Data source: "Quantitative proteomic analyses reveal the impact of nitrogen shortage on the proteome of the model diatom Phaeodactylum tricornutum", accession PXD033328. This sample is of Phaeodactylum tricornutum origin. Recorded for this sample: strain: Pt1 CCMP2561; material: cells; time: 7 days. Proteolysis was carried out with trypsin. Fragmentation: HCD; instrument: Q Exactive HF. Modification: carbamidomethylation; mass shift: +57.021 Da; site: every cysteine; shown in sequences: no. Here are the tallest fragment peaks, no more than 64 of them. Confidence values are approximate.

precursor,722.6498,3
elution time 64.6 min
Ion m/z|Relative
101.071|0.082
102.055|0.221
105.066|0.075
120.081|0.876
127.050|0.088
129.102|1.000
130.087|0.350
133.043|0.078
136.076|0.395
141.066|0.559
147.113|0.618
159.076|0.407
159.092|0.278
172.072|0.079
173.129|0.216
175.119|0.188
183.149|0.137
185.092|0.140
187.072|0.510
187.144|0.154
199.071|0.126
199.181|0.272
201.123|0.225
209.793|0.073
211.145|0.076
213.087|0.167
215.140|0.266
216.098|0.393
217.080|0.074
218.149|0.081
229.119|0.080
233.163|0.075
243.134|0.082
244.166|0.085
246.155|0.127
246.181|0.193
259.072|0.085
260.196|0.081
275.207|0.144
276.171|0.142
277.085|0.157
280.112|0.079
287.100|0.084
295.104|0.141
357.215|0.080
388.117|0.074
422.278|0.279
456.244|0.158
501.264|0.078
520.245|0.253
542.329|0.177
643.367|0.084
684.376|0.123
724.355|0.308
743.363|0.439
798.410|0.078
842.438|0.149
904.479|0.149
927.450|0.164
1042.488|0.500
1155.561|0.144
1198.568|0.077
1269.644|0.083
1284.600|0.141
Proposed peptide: ADGNFTEM[Oxidation]EIDENFDFKK
Estimated confidence: 0.99
Mods: oxidation on M8
Chemical formula: C94H136N22O35S
Mass error: +0.8 ppm
Share of listed intensity explained: 45%
Protein: Metacaspase III c (MCA-IIIc, B7G6D3)
Residues: 278-295
Taxon: Phaeodactylum tricornutum
Measured neutral mass: 2164.928 Da
Order not shown by the fragments: A1-D2, G3-M8, F14-D15
Marked peaks:
102.055	Imm-E
120.081	Imm-F
129.102	y1-H2O
130.087	y1-NH3
147.113	y1
159.076	a2
187.072	b2
216.098	a3
275.207	y2
287.100	DGN internal
422.278	y3
684.376	y5
798.410	y6
927.450	y7
1042.488	y8
1155.561	y9
1284.600	y10